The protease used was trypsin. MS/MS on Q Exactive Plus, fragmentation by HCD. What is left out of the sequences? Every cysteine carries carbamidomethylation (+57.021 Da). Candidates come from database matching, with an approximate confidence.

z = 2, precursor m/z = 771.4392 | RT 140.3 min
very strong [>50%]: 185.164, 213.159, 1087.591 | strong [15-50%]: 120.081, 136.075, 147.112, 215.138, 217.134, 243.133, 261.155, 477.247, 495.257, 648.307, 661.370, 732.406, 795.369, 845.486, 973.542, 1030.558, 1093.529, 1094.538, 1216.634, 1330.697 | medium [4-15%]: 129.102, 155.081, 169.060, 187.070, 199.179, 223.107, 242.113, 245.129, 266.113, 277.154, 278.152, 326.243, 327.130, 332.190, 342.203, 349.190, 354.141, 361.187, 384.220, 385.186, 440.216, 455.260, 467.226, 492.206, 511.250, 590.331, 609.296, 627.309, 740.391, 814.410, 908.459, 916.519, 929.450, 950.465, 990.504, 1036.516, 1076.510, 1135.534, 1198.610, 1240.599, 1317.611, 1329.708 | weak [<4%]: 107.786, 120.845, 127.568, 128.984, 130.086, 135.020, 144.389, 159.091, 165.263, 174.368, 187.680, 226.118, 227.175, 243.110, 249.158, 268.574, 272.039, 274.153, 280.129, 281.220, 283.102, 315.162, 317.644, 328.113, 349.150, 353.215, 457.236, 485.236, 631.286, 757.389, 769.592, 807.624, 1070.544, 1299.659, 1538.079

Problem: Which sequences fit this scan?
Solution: VIIEGGGALAALQAMK
ID confidence: 99%

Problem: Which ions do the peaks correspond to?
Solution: y1-H2O = 129.10, y1-NH3 = 130.09, y1 = 147.11, int. EG-H2O = 169.06, a2 = 185.16, int. EG = 187.07, int. II-CO = 199.18, b2 = 213.16, int. IE-CO = 215.14, int. II = 227.18, int. GGGA = 243.11, int. IE = 243.13, y2 = 278.15, b3 = 326.24, y3 = 349.19, int. AALQ = 384.22, y4 = 477.25, y5 = 590.33, y6 = 661.37, y7 = 732.41, y8 = 845.49, y9 = 916.52, y10 = 973.54, y11 = 1030.56, y12 = 1087.59, y13-H2O = 1198.61, y13 = 1216.63, y14 = 1329.71